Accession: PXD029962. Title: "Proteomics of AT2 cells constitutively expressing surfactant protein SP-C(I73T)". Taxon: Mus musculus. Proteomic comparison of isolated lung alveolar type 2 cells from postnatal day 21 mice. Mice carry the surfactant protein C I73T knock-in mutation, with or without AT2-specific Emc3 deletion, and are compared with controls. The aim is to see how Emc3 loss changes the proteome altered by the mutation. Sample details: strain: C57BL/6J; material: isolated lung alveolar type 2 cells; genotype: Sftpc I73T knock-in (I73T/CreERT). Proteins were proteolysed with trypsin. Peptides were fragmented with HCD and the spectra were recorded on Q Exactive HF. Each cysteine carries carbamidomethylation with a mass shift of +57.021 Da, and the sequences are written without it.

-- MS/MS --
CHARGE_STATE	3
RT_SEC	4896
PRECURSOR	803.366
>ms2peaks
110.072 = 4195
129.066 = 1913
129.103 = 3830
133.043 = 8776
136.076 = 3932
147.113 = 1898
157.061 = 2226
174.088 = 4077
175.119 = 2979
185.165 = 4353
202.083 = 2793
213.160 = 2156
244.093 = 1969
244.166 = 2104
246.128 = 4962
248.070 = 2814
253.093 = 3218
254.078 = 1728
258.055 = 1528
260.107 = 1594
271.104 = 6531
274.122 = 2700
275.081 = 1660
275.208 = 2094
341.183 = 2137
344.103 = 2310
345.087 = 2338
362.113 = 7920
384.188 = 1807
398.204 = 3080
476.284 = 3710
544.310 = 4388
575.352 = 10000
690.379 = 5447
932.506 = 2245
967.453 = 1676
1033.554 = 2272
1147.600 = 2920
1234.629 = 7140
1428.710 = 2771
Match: NSCIVCNMGHSNTEIDVTSLR with an M+1 precursor
Confidence: 50%
Other contenders: NSCIVCN(deam)MGHSNTEIDVTSLR (35%)
Protein's organism: Mus musculus
Measured neutral mass: 2407.076 Da (M+1 peak)
Interpreted peaks (top candidate): 110.07 imm H | 133.04 imm C(cam) | 174.09 a2 | 175.12 y1 | 185.17 IV-28 internal | 202.08 b2 | 213.16 IV internal | 246.13 CI-28 internal | 248.07 SC internal | 260.11 VC internal | 274.12 CI internal | 275.08 CN internal | 344.10 b3-18 | 345.09 b3-17 | 362.11 b3 | 476.28 y4 | 575.35 y5 | 690.38 y6 | 932.51 y8 | 1033.55 y9 | 1147.60 y10 | 1234.63 y11 | 1428.71 y13